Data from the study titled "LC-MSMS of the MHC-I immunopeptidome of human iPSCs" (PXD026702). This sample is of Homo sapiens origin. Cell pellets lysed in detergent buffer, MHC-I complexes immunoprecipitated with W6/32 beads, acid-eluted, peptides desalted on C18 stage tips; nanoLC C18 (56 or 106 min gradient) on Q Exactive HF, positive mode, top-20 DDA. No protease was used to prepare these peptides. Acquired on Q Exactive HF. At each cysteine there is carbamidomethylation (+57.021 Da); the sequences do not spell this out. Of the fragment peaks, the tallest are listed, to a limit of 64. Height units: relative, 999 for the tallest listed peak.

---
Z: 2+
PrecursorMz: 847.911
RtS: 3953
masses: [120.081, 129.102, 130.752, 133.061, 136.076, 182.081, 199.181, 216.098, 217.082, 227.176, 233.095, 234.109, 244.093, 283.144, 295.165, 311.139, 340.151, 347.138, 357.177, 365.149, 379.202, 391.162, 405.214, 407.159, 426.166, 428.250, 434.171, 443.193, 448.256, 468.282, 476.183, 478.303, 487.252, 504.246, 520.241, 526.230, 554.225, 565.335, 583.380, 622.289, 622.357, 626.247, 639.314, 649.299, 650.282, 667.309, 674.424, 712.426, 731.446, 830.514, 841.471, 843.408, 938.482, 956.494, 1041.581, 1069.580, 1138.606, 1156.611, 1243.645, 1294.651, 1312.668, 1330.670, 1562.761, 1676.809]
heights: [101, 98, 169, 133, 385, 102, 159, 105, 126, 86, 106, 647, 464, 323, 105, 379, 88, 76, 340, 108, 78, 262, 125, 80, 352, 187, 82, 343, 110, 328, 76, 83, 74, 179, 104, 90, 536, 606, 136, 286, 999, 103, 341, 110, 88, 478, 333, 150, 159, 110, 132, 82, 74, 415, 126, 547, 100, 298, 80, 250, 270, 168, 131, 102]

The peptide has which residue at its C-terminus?
Asparagine, symbol N.

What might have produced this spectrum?
1. IIDKLEEDISSSMTN - near certain

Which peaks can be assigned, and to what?
133.061	y1+
199.181	a2+
216.098	y2-H2O+
217.082	y2-NH3+
227.176	b2+
234.109	y2+
347.138	y3-H2O+
365.149	y3+
407.159	internal-SSMT
434.171	y4-H2O+
583.380	b5+
626.247	y6+
712.426	b6+
841.471	b7+
938.482	b8-H2O+
956.494	b8+
1041.581	a9+
1069.580	b9+
1138.606	b10-H2O+
1156.611	b10+
1243.645	b11+
1312.668	b12-H2O+
1330.670	b12+
1562.761	b14+